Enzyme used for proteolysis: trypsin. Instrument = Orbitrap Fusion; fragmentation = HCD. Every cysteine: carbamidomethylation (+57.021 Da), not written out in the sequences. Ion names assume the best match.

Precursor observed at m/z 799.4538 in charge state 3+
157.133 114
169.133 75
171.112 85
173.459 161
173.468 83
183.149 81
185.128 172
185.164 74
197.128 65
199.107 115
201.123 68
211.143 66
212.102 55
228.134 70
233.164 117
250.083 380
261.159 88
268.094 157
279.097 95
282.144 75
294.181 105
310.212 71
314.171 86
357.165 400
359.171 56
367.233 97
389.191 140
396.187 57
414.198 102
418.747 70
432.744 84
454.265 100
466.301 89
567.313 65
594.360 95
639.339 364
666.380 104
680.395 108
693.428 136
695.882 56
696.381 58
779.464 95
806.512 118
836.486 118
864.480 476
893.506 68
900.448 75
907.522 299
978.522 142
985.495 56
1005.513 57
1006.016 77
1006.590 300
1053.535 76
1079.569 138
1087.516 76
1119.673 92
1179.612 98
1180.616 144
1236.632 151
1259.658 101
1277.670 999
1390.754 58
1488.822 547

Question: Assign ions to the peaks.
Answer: 157.13 internal AI-CO, 171.11 b2, 183.15 internal PI-CO, 185.13 internal AI, 199.11 internal PT, 211.14 internal PI, 212.10 internal NP, 233.16 internal IF-CO, 261.16 internal IF, 282.14 b3-H2O, 294.18 y2, 310.21 internal VIP, 367.23 internal PIGV, 414.20 internal PTTN, 432.74 y8++, 466.30 internal PIGVV, 567.31 b6, 639.34 y12++, 666.38 b7, 695.88 y13++, 696.38 y13++ 13C, 836.49 b9, 864.48 y8, 907.52 b10, 978.52 y9, 1006.59 b11, 1079.57 y10, 1119.67 b12, 1180.62 y11, 1259.66 y12-H2O, 1277.67 y12, 1390.75 y13

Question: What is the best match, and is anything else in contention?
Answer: VAEPIGVVAAVIPTTNPTSTAIFK, 98%

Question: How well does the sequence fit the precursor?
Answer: +1.4 ppm, based on a calculated m/z of 799.4527.

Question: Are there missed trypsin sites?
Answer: There are none.

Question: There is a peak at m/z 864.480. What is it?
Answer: Peak at m/z 864.480, assigned y8: the last 8 residues (PTSTAIFK), charge 1+.

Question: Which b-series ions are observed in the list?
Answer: b2, b6, b7, b9, b10, b11 and b12.